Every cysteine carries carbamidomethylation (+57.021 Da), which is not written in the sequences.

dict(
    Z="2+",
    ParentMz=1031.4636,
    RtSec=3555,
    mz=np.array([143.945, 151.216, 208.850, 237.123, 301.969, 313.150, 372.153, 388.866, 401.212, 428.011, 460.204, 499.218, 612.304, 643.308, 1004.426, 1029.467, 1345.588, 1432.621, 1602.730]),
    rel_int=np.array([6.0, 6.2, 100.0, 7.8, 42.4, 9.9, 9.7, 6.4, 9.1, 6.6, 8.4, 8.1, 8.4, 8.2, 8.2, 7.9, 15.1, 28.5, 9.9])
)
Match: TASAEGLSTNTGEEASAITHD, 0.90
Mods: none
Formula: C82H132N24O38
Monoisotopic mass: 2060.9134 Da
Precursor mass error: -0.4 ppm
Bonds covered: 6 of 20
Protein: Membrane steroid-binding protein 2 (MSBP2, Q9M2Z4)
Species: Arabidopsis thaliana
Peptide ends: one end was not made by the enzyme
Assigned peaks: 313.150 is b4-H2O, 372.153 is y3, 460.204 is b5, 499.218 is b6-H2O, 612.304 is b7-H2O, 643.308 is y6, 1029.467 is y10, 1345.588 is y13, 1432.621 is y14, 1602.730 is y16

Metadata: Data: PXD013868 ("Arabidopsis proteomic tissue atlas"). Source species: Arabidopsis thaliana. Sample conditions: strain: Columbia-0; genotype: wild type. Cleaved with trypsin. The measurements used Q Exactive HF as the mass spectrometer and HCD for fragmentation.